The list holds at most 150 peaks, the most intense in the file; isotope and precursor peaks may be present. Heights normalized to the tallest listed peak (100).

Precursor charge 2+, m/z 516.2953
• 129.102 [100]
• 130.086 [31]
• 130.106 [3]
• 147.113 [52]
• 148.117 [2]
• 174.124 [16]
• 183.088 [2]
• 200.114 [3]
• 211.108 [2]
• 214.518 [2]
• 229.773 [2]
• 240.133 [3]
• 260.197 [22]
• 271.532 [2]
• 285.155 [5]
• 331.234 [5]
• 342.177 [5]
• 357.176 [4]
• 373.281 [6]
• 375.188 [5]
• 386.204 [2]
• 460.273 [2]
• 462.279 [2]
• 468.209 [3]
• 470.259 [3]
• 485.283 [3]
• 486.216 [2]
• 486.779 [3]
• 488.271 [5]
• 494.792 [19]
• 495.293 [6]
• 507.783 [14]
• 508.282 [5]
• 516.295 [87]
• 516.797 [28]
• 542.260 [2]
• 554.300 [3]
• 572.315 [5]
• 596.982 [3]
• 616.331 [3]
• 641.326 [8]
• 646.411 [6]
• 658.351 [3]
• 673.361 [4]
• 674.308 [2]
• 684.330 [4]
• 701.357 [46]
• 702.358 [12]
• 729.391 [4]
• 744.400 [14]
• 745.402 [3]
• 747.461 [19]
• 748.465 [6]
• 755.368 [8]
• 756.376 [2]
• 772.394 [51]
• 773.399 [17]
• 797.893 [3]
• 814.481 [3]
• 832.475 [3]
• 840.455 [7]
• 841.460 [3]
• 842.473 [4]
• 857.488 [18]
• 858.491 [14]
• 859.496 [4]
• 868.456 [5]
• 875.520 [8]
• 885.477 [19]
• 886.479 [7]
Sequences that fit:
1. (carb)-RITASEALK 0.85
2. none of these 0.15
Precursor mass error: -1.0 ppm; Backbone bonds with an ion: 6 of 8; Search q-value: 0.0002; Protein: calcium/calmodulin-dependent protein kinase (LOC113502491, A0A7E5WIA4); Protein positions: 263-271; Protein's organism: Trichoplusia ni; Neutral mass: 1030.576 Da
Fragment matches: 129.102 y1-H2O; 130.086 y1-NH3; 130.106 y1-H2O iso1; 147.113 y1; 148.117 y1 iso1; 200.114 b1; 260.197 y2; 331.234 y3; 342.177 b6-H2O^2+; 460.273 y4; 485.283 b4; 507.783 parent-NH3^2+; 508.282 parent-NH3^2+ iso1; 516.295 parent^2+; 516.797 parent^2+ iso1; 554.300 b5-H2O; 572.315 b5; 673.361 a6; 684.330 b6-NH3; 701.357 b6; 702.358 b6 iso1; 744.400 a7; 745.402 a7 iso1; 755.368 b7-NH3; 756.376 b7-NH3 iso1; 772.394 b7; 773.399 b7 iso1; 832.475 y8; 857.488 a8; 858.491 a8 iso1; 859.496 a8 iso2; 868.456 b8-NH3; 885.477 b8; 886.479 b8 iso1

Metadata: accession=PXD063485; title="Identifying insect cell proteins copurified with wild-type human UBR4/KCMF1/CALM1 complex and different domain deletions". Source organism: Trichoplusia ni. Recorded for this sample: strain: High Five cells; material: purified recombinant human UBR4/KCMF1/CALM1 complex with copurified insect proteins; extract: HisTrap affinity and size-exclusion purification. Proteins were subjected to digestion with trypsin. Acquisition details: instrument Orbitrap Exploris 480, fragmentation HCD.